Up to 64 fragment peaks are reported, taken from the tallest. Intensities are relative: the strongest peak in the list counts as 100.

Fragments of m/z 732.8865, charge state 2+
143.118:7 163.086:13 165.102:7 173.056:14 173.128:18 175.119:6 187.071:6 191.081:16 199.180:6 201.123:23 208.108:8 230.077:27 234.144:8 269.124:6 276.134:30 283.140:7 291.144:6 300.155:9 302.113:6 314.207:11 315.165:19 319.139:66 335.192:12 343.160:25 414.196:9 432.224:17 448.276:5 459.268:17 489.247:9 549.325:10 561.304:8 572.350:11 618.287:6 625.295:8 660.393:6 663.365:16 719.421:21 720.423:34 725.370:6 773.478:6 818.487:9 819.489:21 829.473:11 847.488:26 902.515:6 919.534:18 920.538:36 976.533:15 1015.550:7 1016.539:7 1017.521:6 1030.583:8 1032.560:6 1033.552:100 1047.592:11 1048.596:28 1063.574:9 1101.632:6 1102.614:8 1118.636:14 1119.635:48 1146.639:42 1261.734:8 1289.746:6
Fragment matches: [(234.144, "y2 +SK"), (335.192, "y3 +T"), (448.276, "y4 +L"), (549.325, "y5 +T"), (663.365, "y6 +N"), (847.488, "y8 +LA"), (976.533, "y9 +E"), (1033.552, "y10 +G"), (1146.639, "y11 +I"), (191.081, "b1 +[+43.0058]-F"), (319.139, "b2 +Q"), (432.224, "b3 +I"), (489.247, "b4 +G"), (618.287, "b5 +E"), (829.473, "y8-H2O"), (1015.550, "y10-H2O"), (302.113, "b2-NH3"), (163.086, "a1"), (291.144, "a2"), (300.155, "int. IGE")]
Putative peptide: [+43.0058]-FQIGELANTLTSK
ID confidence: 99%
Could also be: none found
Mods: carbamylation on the N-terminus
Monoisotopic mass: 1463.7620 Da
Explained intensity: 40%
Bonds covered: 10 of 12
Organism: Homo sapiens
Order taken from the database: L6-A7, S12-K13

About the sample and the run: The analysed material came from Homo sapiens. Sample conditions: strain: NB4; material: cells; medium: RPMI-1640; method: label-free nanoLC-MS/MS, Q Exactive, Top10 HCD. Digested with trypsin. Fragment ions were generated by HCD.